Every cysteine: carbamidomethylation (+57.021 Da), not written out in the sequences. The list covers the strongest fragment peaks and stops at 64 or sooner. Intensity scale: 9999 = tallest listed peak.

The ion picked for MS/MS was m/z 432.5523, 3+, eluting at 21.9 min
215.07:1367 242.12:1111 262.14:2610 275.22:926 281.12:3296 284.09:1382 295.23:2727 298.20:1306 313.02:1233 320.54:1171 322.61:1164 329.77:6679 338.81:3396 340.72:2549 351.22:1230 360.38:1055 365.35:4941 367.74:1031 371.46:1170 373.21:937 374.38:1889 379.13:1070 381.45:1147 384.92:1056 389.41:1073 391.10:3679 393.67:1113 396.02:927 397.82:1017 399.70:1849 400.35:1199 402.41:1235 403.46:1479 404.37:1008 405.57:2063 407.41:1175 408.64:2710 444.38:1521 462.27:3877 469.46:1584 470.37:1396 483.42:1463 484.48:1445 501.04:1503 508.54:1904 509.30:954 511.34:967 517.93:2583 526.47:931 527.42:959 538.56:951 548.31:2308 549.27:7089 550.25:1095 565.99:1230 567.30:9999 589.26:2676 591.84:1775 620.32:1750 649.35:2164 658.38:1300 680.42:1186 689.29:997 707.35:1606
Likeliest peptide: (fo)-HRGPLSASAESR [0.75]
Annotation: 262.14 is y2; 391.10 is y3; 462.27 is y4; 549.27 is y5; 620.32 is y6; 707.35 is y7; 565.99 is y11++; 379.13 is b3; 589.26 is b5; 338.81 is b6++; 374.38 is b7++; 517.93 is b10++; 373.21 is y3-H2O; 329.77 is b6-H2O++; 365.35 is b7-H2O++; 351.22 is a3; 550.25 is y5 13C

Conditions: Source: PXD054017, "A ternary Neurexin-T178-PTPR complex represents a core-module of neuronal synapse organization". Organisms in this study: Mus musculus and Rattus norvegicus. Experimental condition: material: brain membrane fraction; treatment: affinity purification with anti-GBRG2; method: Orbitrap Elite, CID top10. The digestion used trypsin. Fragments were measured at unit resolution, so match them within 0.5 m/z.